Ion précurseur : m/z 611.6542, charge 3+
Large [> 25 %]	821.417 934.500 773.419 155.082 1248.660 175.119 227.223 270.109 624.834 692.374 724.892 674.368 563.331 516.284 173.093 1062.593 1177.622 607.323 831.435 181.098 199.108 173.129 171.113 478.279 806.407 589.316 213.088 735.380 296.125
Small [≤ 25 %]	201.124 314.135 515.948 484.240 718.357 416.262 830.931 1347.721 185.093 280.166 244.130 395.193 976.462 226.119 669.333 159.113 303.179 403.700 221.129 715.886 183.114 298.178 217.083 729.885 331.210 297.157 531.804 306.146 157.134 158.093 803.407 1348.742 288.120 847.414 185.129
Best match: ATDPTVADKIEEFIQR
Certainty: very strong
Modifications: none | Chemical formula: C80H129N21O28 | Monoisotopic mass: 1831.9316 Da | Mass error: +5.0 ppm | Matched intensity: 78% | Measured neutral mass: 1831.941 Da | Order not fixed by the main ion series: A1-T2
Peak annotations: 175.119 is y1 +R, 303.179 is y2 +Q, 416.262 is y3 +I, 563.331 is y4 +F, 692.374 is y5 +E, 821.417 is y6 +E, 934.500 is y7 +I, 1062.593 is y8 +K, 531.804 is y8++, 1177.622 is y9 +D, 589.316 is y9++, 1248.660 is y10 +A, 624.834 is y10++, 1347.721 is y11 +V, 674.368 is y11++, 724.892 is y12++ +T, 773.419 is y13++ +P, 515.948 is y13+++, 830.931 is y14++ +D, 173.093 is b2 +AT, 288.120 is b3 +D, 158.093 is y1-NH3, 803.407 is y6-H2O, 715.886 is y12-H2O++, 155.082 is b2-H2O, 270.109 is b3-H2O, 171.113 is int(VA), 173.129 is int(TV-CO), 181.098 is int(PT-H2O), 183.114 is int(TV-H2O), 185.093 is int(DP-CO), 199.108 is int(PT), 201.124 is int(TV), 213.088 is int(DP), 217.083 is int(TD), 244.130 is int(DK), 280.166 is int(PTV-H2O), 296.125 is int(TDP-H2O), 298.178 is int(PTV), 314.135 is int(TDP), 484.240 is int(PTVAD), 516.284 is y13+++ 13C, 831.435 is y14++ 13C

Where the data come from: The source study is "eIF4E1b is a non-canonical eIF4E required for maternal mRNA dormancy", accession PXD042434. This one is from Danio rerio. Peptides were produced with trypsin as the protease. The spectra were recorded with HCD fragmentation.